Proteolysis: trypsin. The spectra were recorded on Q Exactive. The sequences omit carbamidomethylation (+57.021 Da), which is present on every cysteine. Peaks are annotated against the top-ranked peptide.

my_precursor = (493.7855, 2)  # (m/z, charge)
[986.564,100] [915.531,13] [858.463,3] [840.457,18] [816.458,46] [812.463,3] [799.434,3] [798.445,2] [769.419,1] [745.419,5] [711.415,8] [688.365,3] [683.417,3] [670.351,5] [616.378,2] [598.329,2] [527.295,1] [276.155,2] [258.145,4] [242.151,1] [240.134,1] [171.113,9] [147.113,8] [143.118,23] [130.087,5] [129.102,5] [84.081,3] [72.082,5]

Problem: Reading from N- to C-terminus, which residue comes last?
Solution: K, that is, lysine.

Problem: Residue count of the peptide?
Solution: Residue count: 9.

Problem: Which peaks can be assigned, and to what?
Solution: y1 +K = 147.113, y2 +E = 276.155, y5 +RAL = 616.378, y6 +E = 745.419, y7 +A = 816.458, y8 +V = 915.531, b2 +AV = 171.113, b3 +A = 242.151, b5 +ER = 527.295, b6 +A = 598.329, b7 +L = 711.415, b8 +E = 840.457, y1-H2O = 129.102, y1-NH3 = 130.087, y2-H2O = 258.145, y7-H2O = 798.445, y7-NH3 = 799.434, a2 = 143.118, a7 = 683.417, a8 = 812.463, prec = 986.564, imm(V) = 72.082, imm(K-NH3) = 84.081

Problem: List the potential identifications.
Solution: AVAERALEK
Reliability: 0.99
Not ruled out: none in contention

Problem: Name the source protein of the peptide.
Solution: Large ribosomal subunit protein uL18 (rplR, Q7CPL6, Salmonella typhimurium), residues 77 to 85; the same sequence is also encoded elsewhere (other genes: 1).

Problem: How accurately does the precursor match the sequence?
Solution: That is an error of +0.8 ppm, since the calculated m/z is 493.7851.

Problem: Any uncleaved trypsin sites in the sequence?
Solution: Missed after R5; count 1.

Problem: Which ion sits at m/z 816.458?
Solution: m/z 816.458 corresponds to y7, i.e. the last 7 residues (AERALEK), charge 1+.